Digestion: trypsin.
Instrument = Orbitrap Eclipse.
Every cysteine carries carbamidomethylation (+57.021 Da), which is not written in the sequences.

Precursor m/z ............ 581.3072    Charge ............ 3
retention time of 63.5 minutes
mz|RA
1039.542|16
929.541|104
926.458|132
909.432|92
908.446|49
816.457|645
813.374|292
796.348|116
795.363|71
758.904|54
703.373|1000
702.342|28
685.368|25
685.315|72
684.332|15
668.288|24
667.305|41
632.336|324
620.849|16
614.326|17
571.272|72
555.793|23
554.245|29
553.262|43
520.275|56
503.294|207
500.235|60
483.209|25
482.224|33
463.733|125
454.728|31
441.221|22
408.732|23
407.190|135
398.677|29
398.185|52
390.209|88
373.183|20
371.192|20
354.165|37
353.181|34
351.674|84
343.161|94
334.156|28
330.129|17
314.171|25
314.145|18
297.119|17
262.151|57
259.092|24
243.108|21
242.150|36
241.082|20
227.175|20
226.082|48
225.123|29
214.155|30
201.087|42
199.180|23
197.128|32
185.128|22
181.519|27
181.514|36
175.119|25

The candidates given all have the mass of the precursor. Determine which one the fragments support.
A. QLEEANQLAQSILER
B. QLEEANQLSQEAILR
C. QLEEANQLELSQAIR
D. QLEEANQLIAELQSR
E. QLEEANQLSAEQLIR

Best fit: D
Count of matched b and y ions: 11 for A, 11 for B, 11 for C, 17 for D and 11 for E.

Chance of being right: 0.99
Matched peaks: y(1) (175.119) | internal-IA (185.128) | internal-LI-28 (199.180) | internal-EA (201.087) | a(2) (214.155) | b(2)-17 (225.123) | internal-LI (227.175) | internal-EE-18 (241.082) | b(2) (242.150) | internal-NQ (243.108) | internal-EE (259.092) | y(2) (262.151) | internal-ANQ (314.145) | internal-IAE (314.171) | internal-EEA (330.129) | b(3)-18 (353.181) | b(3)-17 (354.165) | b(3) (371.192) | y(3)-17 (373.183) | y(3) (390.209) | y(7)(2+) (408.732) | b(4)-18 (482.224) | b(4)-17 (483.209) | b(4) (500.235) | y(4) (503.294) | b(5)-18 (553.262) | b(5)-17 (554.245) | b(5) (571.272) | y(5)-18 (614.326) | y(5) (632.336) | b(6)-18 (667.305) | b(6)-17 (668.288) | b(6) (685.315) | y(6)-18 (685.368) | y(6) (703.373) | b(7)-18 (795.363) | b(7)-17 (796.348) | b(7) (813.374) | y(7) (816.457) | b(8)-18 (908.446) | b(8)-17 (909.432) | b(8) (926.458) | y(8) (929.541) | b(9) (1039.542)